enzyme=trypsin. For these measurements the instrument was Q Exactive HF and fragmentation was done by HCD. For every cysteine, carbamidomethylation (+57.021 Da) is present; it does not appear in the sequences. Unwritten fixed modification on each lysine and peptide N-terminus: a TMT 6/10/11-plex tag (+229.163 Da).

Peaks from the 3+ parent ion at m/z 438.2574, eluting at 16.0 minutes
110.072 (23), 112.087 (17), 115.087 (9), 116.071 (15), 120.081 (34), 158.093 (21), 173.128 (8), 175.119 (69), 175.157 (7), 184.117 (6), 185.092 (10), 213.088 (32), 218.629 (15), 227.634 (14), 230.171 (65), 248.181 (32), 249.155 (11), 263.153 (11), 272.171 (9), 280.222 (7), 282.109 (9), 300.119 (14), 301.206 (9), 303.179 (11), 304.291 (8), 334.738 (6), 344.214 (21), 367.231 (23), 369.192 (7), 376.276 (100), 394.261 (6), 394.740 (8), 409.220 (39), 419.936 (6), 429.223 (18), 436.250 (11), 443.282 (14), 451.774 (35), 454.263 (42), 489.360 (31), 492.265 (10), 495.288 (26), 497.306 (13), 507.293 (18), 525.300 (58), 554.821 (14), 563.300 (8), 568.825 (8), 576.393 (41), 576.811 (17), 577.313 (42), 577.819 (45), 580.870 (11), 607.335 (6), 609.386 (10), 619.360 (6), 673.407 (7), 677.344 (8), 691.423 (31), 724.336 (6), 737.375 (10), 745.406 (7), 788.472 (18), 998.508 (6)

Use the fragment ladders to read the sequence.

The precursor, m/z 438.2574 with charge state 3+, has neutral mass 1311.750 Da.

Here is the y series, read from the C-terminus and starting from water plus a proton (19.018):
y1 376.276: +357.258 = K(+229.16)
y2 489.360: +113.084 = L/I
y3 576.393: +87.033 = S
y4 691.423: +115.030 = D
y5 788.472: +97.049 = P
Delta mass, final y ion to intact peptide (MH+): 524.29 = a stretch that the mass alone does not identify

b ions: N-terminus first, starting mass one proton (1.007):
b1 367.231: +366.224 = H with the terminal +229.16
b2 454.263: +87.032 = S
b3 525.300: +71.037 = A
b5 737.375: +212.075 = a gap consistent with D + P
From the final b ion to the full peptide (MH+, water subtracted): 557.37 = a stretch that the mass alone does not identify

Matched to HSAPDSLK, 1311.755 Da calc. The mass differences alone cannot distinguish L from I.

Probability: 90%
Ions assigned:
110.072 imm H
184.117 b1^2
218.629 b2-H2O^2
227.634 b2^2
230.171 intact tag
263.153 b3^2
282.109 PDS-H2O internal
300.119 PDS internal
367.231 b1
369.192 b5^2
376.276 y1
394.740 y5^2
436.250 b2-H2O
454.263 b2
489.360 y2
497.306 a3
507.293 b3-H2O
525.300 b3
576.393 y3
673.407 y4-H2O
691.423 y4
737.375 b5
788.472 y5